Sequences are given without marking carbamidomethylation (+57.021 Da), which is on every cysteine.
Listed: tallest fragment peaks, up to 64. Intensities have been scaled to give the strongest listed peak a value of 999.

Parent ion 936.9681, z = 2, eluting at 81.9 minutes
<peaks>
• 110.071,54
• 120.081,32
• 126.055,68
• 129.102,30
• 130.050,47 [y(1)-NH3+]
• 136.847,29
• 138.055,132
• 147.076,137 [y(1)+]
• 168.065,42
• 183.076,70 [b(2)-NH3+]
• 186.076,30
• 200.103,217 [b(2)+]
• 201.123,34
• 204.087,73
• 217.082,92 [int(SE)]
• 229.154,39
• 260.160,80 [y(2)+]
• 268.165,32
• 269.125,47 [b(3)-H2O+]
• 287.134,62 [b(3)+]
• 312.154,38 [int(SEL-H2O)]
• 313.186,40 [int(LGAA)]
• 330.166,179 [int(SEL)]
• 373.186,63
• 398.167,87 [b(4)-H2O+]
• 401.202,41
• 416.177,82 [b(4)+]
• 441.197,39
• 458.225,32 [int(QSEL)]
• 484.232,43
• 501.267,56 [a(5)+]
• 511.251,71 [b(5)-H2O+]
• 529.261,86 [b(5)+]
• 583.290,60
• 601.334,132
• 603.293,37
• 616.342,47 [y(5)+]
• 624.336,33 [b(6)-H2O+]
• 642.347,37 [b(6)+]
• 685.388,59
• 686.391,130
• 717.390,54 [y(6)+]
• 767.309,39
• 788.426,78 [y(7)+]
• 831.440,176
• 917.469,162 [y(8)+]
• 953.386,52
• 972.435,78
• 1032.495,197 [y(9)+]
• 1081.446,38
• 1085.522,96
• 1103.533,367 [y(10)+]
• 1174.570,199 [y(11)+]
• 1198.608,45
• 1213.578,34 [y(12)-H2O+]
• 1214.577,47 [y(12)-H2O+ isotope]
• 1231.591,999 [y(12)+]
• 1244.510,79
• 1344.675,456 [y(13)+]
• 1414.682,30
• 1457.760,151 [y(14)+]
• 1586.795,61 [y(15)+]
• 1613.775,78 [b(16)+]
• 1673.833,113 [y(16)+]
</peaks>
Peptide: AQSELLGAADEATRAEIQ (prob. 99%)
Mods: none
Calculated mass: 1871.9225 Da
Precursor error: -0.4 ppm
Share of listed intensity explained: 71%
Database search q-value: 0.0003
Source protein: ATP synthase F(1) complex subunit delta, mitochondrial (ATP5F1D, P05630)
Residues: 137-154
Neutral mass: 1871.922 Da
Peptide ends: one end was not made by the enzyme
Stretches of unproven order: A1-Q2, R14-E16

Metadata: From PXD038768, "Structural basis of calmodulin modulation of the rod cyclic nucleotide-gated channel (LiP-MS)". Source species: Bos taurus. Sample details: material: rod outer segment membranes. The protein sample was treated with trypsin for digestion. Mass spectrometer: Orbitrap Exploris 480. Fragmentation method: HCD.